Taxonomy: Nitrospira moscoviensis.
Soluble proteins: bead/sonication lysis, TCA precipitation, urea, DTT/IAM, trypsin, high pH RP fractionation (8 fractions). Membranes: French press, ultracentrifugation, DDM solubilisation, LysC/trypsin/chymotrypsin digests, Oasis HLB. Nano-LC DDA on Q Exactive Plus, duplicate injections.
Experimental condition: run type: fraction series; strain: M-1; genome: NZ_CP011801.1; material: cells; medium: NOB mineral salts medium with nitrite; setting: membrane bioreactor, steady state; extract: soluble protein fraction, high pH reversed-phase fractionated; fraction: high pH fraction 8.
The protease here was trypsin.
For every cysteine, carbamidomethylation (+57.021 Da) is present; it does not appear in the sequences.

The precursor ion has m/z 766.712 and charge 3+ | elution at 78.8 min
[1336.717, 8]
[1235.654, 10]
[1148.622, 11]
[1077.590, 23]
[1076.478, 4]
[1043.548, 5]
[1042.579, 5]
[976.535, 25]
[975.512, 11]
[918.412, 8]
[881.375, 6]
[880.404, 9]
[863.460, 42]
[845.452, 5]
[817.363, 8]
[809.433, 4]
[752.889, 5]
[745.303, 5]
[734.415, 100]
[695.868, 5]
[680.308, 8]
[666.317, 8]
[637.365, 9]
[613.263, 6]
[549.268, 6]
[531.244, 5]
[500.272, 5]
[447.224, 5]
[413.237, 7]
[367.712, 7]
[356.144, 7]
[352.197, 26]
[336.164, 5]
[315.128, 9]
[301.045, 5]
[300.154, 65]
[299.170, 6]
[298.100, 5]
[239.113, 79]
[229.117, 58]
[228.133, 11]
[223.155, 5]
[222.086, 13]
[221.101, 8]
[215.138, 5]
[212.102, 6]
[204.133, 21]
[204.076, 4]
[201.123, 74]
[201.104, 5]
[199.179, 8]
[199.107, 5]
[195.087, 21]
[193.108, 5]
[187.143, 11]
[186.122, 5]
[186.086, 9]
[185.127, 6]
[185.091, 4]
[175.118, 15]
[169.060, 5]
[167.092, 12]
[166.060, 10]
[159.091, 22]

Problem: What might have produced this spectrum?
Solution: DIALSSGSACTSATLEPSYVLR (0.99)

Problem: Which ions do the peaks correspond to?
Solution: y1 175.118; int(PS) 185.091; int(IA) 185.127; int(TL-CO) 187.143; a2 201.123; int(TL) 215.138; b2 229.117; b3 300.154; y6++ 367.712; b4 413.237; int(PSYV) 447.224; b5 500.272; y5 637.365; y6 734.415; y7-H2O 845.452; y7 863.460; y8 976.535; y9 1077.590; y10 1148.622; y11 1235.654; y12 1336.717

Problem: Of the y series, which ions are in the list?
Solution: y1, y5, y6, y7, y8, y9, y10, y11 and y12.

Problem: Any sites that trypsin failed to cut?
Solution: None.

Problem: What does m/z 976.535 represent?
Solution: m/z 976.535 is identified as y8, representing the last 8 residues (LEPSYVLR), charge 1+.

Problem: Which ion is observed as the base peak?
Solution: Peak at m/z 734.415, assigned y6: the last 6 residues (PSYVLR), charge 1+.